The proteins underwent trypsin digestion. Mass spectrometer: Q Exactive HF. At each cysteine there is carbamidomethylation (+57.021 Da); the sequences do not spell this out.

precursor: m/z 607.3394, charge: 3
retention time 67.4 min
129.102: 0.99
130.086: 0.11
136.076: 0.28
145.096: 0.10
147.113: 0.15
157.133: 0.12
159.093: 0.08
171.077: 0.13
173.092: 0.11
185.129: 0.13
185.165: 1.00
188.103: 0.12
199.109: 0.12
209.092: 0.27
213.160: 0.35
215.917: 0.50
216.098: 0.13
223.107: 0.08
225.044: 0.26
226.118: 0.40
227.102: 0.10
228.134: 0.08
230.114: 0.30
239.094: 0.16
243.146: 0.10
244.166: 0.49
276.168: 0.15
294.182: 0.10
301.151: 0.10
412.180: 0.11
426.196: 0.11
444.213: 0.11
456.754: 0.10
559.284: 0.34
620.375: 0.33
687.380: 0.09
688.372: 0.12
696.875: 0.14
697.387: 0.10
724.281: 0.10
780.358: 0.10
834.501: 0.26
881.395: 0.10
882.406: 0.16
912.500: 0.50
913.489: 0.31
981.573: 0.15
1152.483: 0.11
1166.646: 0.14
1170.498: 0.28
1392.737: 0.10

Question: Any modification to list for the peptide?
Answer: Modifications to report: none.

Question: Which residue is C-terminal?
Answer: K, that is, lysine.

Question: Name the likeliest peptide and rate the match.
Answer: VINTPEGQFTITFKPK
Certainty: 99%
Also possible: none close

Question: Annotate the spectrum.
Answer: {"129.10": "y1-18", "130.09": "y1-17", "147.11": "y1", "185.17": "a2", "213.16": "b2", "244.17": "y2", "412.18": "int PEGQ", "620.38": "y5", "688.37": "y12-17^2+", "696.88": "y12^2+", "834.50": "y7", "981.57": "y8", "1166.65": "y10", "1392.74": "y12"}

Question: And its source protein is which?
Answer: Hemerythrin-like domain-containing protein (SMU_1151c, Q8DU08), residues 293 to 308.

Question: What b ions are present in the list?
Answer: b2.

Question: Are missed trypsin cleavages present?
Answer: The peptide contains none.